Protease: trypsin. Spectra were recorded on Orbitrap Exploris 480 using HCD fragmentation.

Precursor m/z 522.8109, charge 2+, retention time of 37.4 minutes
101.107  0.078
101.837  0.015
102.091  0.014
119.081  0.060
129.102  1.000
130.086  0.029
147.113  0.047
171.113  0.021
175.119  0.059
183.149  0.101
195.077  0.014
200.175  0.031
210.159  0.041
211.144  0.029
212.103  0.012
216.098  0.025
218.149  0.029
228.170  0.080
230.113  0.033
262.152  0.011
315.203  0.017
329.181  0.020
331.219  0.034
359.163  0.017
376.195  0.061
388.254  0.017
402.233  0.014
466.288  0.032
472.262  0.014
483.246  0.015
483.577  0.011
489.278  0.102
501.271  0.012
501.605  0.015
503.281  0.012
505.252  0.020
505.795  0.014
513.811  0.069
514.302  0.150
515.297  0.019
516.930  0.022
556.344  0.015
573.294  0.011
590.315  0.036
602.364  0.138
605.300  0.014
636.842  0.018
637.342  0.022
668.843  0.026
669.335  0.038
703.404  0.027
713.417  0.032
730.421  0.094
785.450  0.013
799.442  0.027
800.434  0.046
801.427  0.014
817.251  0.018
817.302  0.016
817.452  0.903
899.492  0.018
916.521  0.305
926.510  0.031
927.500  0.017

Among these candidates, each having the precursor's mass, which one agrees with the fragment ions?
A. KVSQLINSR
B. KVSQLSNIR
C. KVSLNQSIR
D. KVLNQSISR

Chosen: A (KVSQLINSR).

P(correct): 99%
Peak identities: y1 at 175.119; y2 at 262.152; y3 at 376.195; y4 at 489.278; y5 at 602.364; y6 at 730.421; y7 at 817.452; y8 at 916.521; b2 at 228.170; b3 at 315.203; b5 at 556.344; y3-NH3 at 359.163; y7-H2O at 799.442; y7-NH3 at 800.434; y8-NH3 at 899.492; b2-H2O at 210.159; b2-NH3 at 211.144; a1 at 101.107; a2 at 200.175; precursor-H2O(2+) at 513.811; precursor-NH3(2+) at 514.302; internal-SQ at 216.098; internal-SQL at 329.181